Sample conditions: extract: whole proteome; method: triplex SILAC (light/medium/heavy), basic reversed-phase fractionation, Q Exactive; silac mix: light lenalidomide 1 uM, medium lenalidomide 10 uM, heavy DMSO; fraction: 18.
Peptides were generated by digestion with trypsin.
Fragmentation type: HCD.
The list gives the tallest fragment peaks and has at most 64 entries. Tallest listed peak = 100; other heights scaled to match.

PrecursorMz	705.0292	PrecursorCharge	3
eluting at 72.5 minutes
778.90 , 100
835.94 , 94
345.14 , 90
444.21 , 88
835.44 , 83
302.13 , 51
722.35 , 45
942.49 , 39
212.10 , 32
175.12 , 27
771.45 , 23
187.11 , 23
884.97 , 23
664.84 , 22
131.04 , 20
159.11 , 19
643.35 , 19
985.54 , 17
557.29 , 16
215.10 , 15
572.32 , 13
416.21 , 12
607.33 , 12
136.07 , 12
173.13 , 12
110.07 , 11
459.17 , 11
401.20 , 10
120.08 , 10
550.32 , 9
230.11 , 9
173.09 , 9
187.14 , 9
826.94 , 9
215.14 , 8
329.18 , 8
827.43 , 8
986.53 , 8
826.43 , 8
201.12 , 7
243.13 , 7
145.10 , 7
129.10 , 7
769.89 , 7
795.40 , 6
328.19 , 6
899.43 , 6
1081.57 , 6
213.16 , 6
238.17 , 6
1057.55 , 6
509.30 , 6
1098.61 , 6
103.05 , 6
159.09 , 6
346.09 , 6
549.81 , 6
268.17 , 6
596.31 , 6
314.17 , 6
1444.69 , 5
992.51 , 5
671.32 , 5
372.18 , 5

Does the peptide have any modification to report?
Yes, it is modified: carbamylation on the N-terminus.

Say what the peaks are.
103.05	a(1)
131.04	b(1)
175.12	y(1)
187.11	int. VD-CO
212.10	b(2)-H2O
213.16	int. VI
215.10	int. VD
230.11	b(2)
314.17	int. VDV
328.19	int. DVI
345.14	b(3)
346.09	int. DDD
416.21	a(4)
444.21	b(4)
459.17	int. LDDD
549.81	y(10) 2+
557.29	b(5)
607.33	y(11) 2+
643.35	y(6)
664.84	y(12) 2+
722.35	y(13) 2+
769.89	y(14)-H2O 2+
771.45	y(7)
778.90	y(14) 2+
826.43	b(15)-H2O 2+
826.94	b(15)-H2O 2+ 13C
835.44	b(15) 2+
835.94	b(15) 2+ 13C
884.97	y(16) 2+
942.49	y(17) 2+
985.54	y(9)

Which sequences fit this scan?
[+43.0058]-SVDVILDDDLVDKAKPGDR
Conf.: 0.99